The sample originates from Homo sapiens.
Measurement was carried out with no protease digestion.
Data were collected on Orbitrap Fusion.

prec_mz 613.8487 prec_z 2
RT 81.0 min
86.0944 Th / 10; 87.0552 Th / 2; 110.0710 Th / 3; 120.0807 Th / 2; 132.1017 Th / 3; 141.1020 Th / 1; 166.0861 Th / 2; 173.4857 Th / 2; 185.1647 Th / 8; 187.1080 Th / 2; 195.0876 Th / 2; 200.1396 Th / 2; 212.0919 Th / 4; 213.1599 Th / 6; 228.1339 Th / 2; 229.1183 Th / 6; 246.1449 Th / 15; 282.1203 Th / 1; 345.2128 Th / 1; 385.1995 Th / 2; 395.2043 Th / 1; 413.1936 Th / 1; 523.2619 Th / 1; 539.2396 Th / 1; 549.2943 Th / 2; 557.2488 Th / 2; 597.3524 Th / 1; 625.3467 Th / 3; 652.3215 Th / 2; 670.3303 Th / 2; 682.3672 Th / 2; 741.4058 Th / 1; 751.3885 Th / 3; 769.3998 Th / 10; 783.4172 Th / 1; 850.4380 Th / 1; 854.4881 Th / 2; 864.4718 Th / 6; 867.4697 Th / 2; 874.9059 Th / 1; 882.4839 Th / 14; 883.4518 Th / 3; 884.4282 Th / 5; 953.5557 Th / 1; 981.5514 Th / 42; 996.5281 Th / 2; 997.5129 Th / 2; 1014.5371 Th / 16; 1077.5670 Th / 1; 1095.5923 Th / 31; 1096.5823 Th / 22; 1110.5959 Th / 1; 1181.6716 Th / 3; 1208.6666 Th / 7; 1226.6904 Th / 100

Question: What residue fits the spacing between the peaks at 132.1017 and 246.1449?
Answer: Gap 114.0432: asparagine (N), residue mass 114.0429.

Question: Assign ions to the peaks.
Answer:
- 1226.6904: precursor
- 981.5514: b10
- 1095.5923: b11
- 1014.5371: y10
- 246.1449: y2
- 882.4839: b9
- 769.3998: b8
- 86.0944: Imm-L/I
- 185.1647: a2
- 213.1599: b2
- 229.1183: y2-NH3
- 864.4718: b9-H2O
- 110.0710: Imm-H
- 751.3885: b8-H2O
- 132.1017: y1
- 625.3467: b6
- 867.4697: y9
- 854.4881: a9
- 997.5129: y10-NH3
- 682.3672: b7
- 120.0807: Imm-F
- 996.5281: y10-H2O
- 385.1995: b8²⁺
- 87.0552: Imm-N
- 195.0876: int HG
- 228.1339: y2-H2O
- 741.4058: a8
- 282.1203: int HGS
- 345.2128: y3
- 597.3524: a6
- 413.1936: int FGAH
- 1110.5959: y11-NH3
- 953.5557: a10
- 850.4380: y9-NH3
- 395.2043: int HGSL

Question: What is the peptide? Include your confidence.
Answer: VLFGAHGSLVNI
Confidence: very strong
Runners-up: nothing close

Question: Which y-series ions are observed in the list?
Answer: y1, y2, y3, y9 and y10.